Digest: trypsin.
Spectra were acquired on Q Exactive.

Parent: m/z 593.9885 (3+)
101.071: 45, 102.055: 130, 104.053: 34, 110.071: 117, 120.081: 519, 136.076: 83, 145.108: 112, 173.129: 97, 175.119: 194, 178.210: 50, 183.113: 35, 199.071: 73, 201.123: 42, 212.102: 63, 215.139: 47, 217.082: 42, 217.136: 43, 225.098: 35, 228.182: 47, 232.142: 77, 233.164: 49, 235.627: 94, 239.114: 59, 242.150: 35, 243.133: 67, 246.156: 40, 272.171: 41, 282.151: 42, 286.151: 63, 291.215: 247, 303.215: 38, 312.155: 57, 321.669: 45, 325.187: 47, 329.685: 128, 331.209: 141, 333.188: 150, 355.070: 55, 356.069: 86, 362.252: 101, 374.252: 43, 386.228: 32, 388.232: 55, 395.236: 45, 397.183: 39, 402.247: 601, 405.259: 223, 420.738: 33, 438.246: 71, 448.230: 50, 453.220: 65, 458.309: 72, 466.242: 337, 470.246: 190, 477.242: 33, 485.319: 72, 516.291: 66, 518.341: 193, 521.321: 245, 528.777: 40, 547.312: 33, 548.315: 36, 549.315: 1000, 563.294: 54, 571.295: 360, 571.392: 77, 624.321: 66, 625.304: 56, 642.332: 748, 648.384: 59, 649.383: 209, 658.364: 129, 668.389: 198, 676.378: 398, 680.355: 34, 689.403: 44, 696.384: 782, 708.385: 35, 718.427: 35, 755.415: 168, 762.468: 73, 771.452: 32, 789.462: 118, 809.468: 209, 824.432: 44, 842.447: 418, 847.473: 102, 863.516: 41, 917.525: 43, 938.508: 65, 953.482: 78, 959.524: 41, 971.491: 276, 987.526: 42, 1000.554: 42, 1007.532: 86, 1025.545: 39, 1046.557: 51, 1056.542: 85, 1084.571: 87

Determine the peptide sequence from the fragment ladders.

The uncharged mass of the precursor at m/z 593.9885 (3+) is 1778.944 Da.

Starting from water plus a proton (19.018), the y series reads from the C-terminus:
y1 175.119: +156.101 = R
y2 246.156: +71.037 = A
y3 333.188: +87.032 = S
y4 470.246: +137.058 = H
y5 571.295: +101.049 = T
y6 642.332: +71.037 = A
y7 755.415: +113.083 = L/I
y8 842.447: +87.032 = S
y9 971.491: +129.044 = E
y10 1084.571: +113.080 = L/I
What is left from the last y ion to MH+: 695.38 = a stretch that the mass alone does not identify

b-ion ladder, read starting at the N-terminus, from a single proton (1.007):
b1 232.142: +231.135 = S with the terminal +144.10
b2 331.209: +99.067 = V
b3 402.247: +71.038 = A
b4 549.315: +147.068 = F
b5 696.384: +147.069 = F
b6 809.468: +113.084 = L/I
b7 938.508: +129.040 = E
b8 1025.545: +87.037 = S

The peptide in the match is [+144.1021]-SVAFFLESIATHSAR, at 1778.944 Da by calculation. These steps cannot tell L from I.

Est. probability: 0.99
Interpreted peaks:
y1 175.119
y2 246.156
y3 333.188
y4 470.246
y4++ 235.627
y5 571.295
y5++ 286.151
y6 642.332
y6++ 321.669
y7 755.415
y8 842.447
y9 971.491
y10 1084.571
b1 232.142
b2 331.209
b3 402.247
b4 549.315
b5 696.384
b6 809.468
b7 938.508
b8 1025.545
y4-NH3 453.220
y6-H2O 624.321
y6-NH3 625.304
y8-H2O 824.432
y9-H2O 953.482
y9-H2O++ 477.242
b8-H2O 1007.532
a2 303.215
a3 374.252
a4 521.321
a5 668.389
int. SI-CO 173.129
int. SI-H2O 183.113
int. ES-H2O 199.071
int. SI 201.123
int. LE-CO 215.139
int. ES 217.082
int. HS 225.098
int. TH 239.114
int. LE 243.133
int. ATHS 397.183
E immonium 102.055
H immonium 110.071
F immonium 120.081
intact tag 145.108